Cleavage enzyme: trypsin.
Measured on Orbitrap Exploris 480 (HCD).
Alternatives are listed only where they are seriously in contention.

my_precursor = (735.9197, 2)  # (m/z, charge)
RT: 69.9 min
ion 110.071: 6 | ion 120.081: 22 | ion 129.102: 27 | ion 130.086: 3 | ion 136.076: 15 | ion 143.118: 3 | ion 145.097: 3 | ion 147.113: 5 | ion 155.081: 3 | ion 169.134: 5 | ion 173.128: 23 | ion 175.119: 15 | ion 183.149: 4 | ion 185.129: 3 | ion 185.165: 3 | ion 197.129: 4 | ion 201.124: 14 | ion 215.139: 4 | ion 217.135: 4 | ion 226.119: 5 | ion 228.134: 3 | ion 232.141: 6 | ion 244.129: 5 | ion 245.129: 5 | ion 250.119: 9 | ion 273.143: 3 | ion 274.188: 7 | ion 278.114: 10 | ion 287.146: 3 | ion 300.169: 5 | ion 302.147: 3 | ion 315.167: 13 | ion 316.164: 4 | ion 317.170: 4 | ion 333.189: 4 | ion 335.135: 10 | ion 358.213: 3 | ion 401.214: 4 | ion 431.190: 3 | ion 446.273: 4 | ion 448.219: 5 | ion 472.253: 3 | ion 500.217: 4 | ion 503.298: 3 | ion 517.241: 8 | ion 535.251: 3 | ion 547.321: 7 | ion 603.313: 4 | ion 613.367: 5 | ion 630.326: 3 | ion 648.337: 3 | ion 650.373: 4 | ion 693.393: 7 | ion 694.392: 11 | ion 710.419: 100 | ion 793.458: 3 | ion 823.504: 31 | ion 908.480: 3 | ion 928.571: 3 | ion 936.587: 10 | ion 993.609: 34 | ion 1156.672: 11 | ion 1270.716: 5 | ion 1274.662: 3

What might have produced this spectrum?
SINYGLLPPLEVR [99%]

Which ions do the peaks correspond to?
175.119 y1
274.188 y2
613.367 y5
710.419 y6
823.504 y7
936.587 y8
993.609 y9
1156.672 y10
1270.716 y11
201.124 b2
315.167 b3
535.251 b5
648.337 b6
693.393 y6-NH3
517.241 b5-H2O
630.326 b6-H2O
173.128 a2
228.134 int. IN
250.119 int. NY-CO
278.114 int. NY
335.135 int. NYG
448.219 int. INYG
136.076 Y immonium

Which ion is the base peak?
Identity of m/z 710.419: y6 - the last 6 residues (PPLEVR), charge 1+.

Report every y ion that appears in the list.
y1, y2, y5, y6, y7, y8, y9, y10 and y11.

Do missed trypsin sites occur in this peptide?
No site was missed.